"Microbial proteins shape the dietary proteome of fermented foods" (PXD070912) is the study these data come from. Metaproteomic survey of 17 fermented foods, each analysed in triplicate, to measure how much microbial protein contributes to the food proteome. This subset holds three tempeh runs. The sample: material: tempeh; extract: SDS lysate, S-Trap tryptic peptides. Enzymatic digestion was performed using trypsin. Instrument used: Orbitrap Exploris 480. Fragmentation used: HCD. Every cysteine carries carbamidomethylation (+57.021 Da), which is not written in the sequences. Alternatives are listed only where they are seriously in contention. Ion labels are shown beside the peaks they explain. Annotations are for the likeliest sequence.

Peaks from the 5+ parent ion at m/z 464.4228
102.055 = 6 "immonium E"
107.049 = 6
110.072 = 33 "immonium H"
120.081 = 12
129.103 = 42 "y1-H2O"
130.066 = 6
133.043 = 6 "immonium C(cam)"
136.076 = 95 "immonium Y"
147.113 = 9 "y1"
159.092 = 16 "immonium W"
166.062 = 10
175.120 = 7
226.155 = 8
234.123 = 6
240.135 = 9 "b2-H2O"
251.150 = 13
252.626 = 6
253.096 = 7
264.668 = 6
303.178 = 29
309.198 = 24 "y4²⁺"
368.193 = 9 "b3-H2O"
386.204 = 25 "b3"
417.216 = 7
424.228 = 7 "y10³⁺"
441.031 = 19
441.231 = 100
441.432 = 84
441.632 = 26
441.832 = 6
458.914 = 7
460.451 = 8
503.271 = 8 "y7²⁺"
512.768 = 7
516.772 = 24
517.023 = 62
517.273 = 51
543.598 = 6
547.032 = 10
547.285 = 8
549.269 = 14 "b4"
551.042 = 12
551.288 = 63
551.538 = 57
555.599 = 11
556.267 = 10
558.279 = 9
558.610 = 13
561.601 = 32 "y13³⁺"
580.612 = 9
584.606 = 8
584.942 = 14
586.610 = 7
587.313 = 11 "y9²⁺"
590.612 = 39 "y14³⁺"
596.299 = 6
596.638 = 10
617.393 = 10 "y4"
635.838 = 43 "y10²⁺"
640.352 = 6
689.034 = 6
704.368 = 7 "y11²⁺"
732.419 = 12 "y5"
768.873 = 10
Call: KEQYSCDHPPASWDWRKK
How sure: 99%
Lower-ranked matches: none found
Mods: only the fixed ones; Theoretical neutral mass: 2317.0698 Da; Precursor mass error: +3.4 ppm; Matched intensity: 36%; Bonds covered: 10 of 17; Neutral mass: 2317.078 Da; Order not shown by the fragments: K1-Q3, C6-D7, P10-A11, S12-W13, W15-K17